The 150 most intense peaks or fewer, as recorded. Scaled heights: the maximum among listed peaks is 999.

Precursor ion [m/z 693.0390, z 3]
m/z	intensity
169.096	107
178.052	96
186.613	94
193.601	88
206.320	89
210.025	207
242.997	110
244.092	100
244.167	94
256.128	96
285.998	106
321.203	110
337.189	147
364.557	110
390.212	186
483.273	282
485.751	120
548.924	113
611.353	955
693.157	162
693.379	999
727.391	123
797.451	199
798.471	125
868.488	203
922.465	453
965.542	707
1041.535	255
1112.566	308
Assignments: y6 (611.353) | y10 (965.542) | b11 (1112.566) | y10++ (483.273) | b10 (1041.535) | y9 (868.488) | y8 (797.451) | b9++ (485.751) | internal-AP (169.096) | internal-DQ (244.092) | internal-PAS (256.128) | y2 (244.167)
Top hit: AKDQTK[Formyl]AQAAAPASVPAQAPK - very low / AK[Formyl]DQTKAQAAAPASVPAQAPK - very low
The doubt is over which residue is modified.
Neutral mass: 2076.095 Da

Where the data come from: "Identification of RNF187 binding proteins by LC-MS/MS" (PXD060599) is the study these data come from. Sample source (organism): Homo sapiens. The study asks which proteins bind the E3 ubiquitin ligase RNF187 in human spermatogonial stem cells. A human spermatogonial stem cell line was transfected with either a GFP control plasmid or a Flag-RNF187 plasmid. Anti-Flag immunoprecipitates were analysed by in-gel digestion and label-free LC-MS/MS. Recorded for this sample: strain: human spermatogonial stem cell line; material: cell lysate immunoprecipitate; treatment: Flag-RNF187 bait (anti-Flag IP); genotype: overexpression of Flag-RNF187; medium: DMEM/F-12 with 10% FBS; extract: anti-Flag immunoprecipitation, in-gel tryptic digest. Digested with trypsin. Acquired on Orbitrap Fusion Lumos. Fragments with a clear isotope pattern were recalculated as singly charged ions.